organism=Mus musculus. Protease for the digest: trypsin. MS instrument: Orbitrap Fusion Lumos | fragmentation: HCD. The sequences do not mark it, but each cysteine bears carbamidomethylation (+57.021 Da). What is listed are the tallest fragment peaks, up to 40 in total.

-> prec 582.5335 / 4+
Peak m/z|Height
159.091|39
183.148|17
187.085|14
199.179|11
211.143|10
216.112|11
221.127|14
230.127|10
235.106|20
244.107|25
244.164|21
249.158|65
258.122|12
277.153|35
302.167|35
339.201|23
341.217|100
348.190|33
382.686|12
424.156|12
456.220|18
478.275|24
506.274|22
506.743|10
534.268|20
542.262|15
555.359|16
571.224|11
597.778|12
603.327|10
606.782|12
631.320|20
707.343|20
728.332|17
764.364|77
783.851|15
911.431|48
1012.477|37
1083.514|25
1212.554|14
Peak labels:
| m/z | ion |
|---|---|
| 244.164 | y2+ |
| 341.217 | y3+ |
| 478.275 | y4+ |
| 707.343 | y7+ |
| 764.364 | y8+ |
| 382.686 | y8++ |
| 911.431 | y9+ |
| 456.220 | y9++ |
| 1012.477 | y10+ |
| 506.743 | y10++ |
| 1083.514 | y11+ |
| 542.262 | y11++ |
| 1212.554 | y12+ |
| 606.782 | y12++ |
| 728.332 | y14++ |
| 277.153 | b2+ |
| 348.190 | b3+ |
| 534.268 | b4+ |
| 631.320 | b5+ |
| 597.778 | y12-H2O++ |
| 783.851 | y15-NH3++ |
| 249.158 | a2+ |
| 506.274 | a4+ |
| 603.327 | a5+ |
| 183.148 | internal PL-CO |
| 211.143 | internal PL |
| 216.112 | internal GW-CO |
| 230.127 | internal AW-CO |
| 244.107 | internal GW |
| 258.122 | internal AW |
| 339.201 | internal PLQ |
| 159.091 | immonium W |
Candidate peptides:
1) YIAWPLQGWQ(deam)ATFGGGDHPPK (near certain)
PTMs: deamidation on Q10
Molecular formula: C111H151N27O29
Theoretical neutral mass: 2326.1171 Da
Intensity explained: 86%
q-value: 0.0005
Neutral mass: 2326.105 Da
Stretches of unproven order: Y1-I2, L6-Q7, G8-W9, G15-D17, P20-K21